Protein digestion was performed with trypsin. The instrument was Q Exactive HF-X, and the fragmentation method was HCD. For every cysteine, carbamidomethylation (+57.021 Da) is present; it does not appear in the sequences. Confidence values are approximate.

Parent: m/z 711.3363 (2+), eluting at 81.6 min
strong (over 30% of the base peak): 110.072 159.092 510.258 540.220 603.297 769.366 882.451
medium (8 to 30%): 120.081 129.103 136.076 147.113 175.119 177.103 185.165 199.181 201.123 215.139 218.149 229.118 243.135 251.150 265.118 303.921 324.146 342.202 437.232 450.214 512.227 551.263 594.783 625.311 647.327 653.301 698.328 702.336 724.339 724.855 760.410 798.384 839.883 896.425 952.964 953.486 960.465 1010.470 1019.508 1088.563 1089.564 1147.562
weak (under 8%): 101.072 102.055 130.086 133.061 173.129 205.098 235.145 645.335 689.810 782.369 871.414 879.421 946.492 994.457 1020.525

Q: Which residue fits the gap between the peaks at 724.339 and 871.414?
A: The observed gap, 147.075, agrees with the residue mass of phenylalanine (F), 147.068.

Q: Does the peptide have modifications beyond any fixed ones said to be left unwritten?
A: Modifications to report: none.

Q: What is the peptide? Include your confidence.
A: TDWHLAFTGMSR (confidence 0.99)

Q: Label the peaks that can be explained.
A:
Imm-H: 110.072
Imm-F: 120.081
Imm-W: 159.092
y1: 175.119
int HL: 251.150
int WH: 324.146
int WHL: 437.232
y4: 450.214
y9^2: 510.258
a4: 512.227
b4: 540.220
y5: 551.263
y10-NH3^2: 594.783
y10^2: 603.297
a5: 625.311
b5: 653.301
y6: 698.328
precursor-H2O^2: 702.336
b6: 724.339
y7: 769.366
b7: 871.414
y8: 882.451
y9: 1019.508

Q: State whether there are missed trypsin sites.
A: The peptide contains none.